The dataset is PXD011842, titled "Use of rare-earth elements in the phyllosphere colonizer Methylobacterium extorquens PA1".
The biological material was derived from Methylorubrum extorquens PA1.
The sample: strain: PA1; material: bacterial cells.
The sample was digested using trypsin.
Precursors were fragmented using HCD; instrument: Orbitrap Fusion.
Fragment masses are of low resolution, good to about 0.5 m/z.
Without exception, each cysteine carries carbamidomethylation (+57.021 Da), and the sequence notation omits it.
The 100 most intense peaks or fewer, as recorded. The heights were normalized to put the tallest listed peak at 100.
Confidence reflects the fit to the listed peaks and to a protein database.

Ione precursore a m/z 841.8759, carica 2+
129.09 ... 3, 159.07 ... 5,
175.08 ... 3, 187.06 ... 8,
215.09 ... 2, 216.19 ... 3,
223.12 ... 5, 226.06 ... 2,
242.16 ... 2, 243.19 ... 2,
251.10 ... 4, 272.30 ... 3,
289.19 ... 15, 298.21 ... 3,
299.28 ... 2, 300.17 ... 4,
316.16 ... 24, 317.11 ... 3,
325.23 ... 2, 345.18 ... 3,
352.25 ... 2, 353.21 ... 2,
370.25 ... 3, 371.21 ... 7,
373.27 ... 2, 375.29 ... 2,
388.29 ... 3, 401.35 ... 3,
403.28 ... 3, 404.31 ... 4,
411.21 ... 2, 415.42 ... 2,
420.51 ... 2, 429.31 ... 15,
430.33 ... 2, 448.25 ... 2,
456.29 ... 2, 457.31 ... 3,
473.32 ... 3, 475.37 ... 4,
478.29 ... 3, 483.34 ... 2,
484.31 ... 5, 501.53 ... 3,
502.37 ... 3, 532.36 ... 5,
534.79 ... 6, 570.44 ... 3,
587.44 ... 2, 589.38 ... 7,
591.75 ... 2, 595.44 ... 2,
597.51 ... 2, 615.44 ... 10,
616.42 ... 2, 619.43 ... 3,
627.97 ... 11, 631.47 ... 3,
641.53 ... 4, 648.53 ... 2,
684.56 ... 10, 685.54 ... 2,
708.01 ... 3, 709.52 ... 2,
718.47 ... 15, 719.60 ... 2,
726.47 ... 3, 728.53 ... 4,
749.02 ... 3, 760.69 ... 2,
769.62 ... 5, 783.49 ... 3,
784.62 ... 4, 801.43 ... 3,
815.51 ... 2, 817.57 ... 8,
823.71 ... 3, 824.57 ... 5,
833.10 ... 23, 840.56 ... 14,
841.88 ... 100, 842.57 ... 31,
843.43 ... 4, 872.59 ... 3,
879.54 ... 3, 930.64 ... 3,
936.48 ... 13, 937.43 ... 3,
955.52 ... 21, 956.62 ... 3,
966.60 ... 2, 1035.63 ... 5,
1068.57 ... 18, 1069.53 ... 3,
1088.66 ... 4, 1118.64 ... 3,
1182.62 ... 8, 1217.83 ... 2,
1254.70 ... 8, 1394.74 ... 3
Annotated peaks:
  175.08 y1
  187.06 b2
  215.09 y2-17
  289.19 y3
  298.21 b3-18
  316.16 b3
  401.35 a4
  404.31 y4
  411.21 b4-18
  429.31 b4
  430.33 b4 13C
  457.31 y5-18
  475.37 y5
  478.29 y10^2
  587.44 a5
  589.38 y6
  597.51 b5-18
  615.44 b5
  616.42 b5 13C
  627.97 y12^2
  684.56 y13^2
  709.52 y7-17
  726.47 y7
  728.53 b6
  749.02 y14^2
  783.49 y8
  784.62 y15^2
  815.51 a7
  833.10 prec-18^2
  955.52 y10
  956.62 y10 13C
  1068.57 y11
  1069.53 y11 13C
  1254.70 y12
  1394.74 b13
Suggested sequence: DAELWLDGGHNADGGR
Certainty: 0.90
PTMs: none | Molecular formula: C70H103N23O26 | Monoisotopic mass: 1681.7445 Da | Error: -4.3 ppm | Matched intensity: 39% | Bond coverage: 13 of 15 | Order not shown by the fragments: D7-G8